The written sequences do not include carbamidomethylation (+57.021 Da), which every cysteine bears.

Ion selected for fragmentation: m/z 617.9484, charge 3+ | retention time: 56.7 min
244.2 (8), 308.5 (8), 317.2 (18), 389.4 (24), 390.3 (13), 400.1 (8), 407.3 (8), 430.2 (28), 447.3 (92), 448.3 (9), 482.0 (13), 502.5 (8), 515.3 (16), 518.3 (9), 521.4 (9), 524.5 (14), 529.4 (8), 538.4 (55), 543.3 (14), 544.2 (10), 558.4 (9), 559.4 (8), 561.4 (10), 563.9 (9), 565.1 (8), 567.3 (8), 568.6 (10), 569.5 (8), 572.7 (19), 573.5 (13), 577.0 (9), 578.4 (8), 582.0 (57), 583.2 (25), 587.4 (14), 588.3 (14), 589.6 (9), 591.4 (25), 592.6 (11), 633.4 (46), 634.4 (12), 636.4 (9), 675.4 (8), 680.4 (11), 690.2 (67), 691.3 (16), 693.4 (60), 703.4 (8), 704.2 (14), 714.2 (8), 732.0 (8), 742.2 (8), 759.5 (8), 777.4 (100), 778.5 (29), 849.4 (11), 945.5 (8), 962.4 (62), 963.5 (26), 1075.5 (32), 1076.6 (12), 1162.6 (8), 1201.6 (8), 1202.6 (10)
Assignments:
- 407.3: y3
- 482.0: b8^2
- 502.5: y9^2
- 518.3: y4-H2O
- 529.4: b9-H2O^2
- 538.4: b9^2
- 582.0: b10^2
- 690.2: y6
- 691.3: y6 M+1
- 759.5: y7-H2O
- 777.4: y7
- 778.5: y7 M+1
- 849.4: b7
- 962.4: b8
- 963.5: b8 M+1
- 1075.5: b9
- 1076.6: b9 M+1
- 1162.6: b10
Assignment: (ac)-ASCDRGCLLSPGEIM(ox)K
Chance of being right: 85%
Chemical formula: C74H126N22O27S3 | Monoisotopic mass: 1850.8325 Da | Share of listed intensity explained: 43% | Taxon: Rattus norvegicus | Precursor neutral mass: 1850.823 Da | Residues whose order the peaks leave open: A1-C7, P11-E13, I14-K16

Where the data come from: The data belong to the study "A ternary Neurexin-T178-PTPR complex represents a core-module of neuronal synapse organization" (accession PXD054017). Species listed for the study: Mus musculus and Rattus norvegicus. The sample: material: brain membrane fraction; treatment: affinity purification with anti-CAC1A; method: Orbitrap Elite, CID top10. Digested with trypsin. Peptides were fragmented with CID. Fragment masses are of low resolution, good to about 0.5 m/z.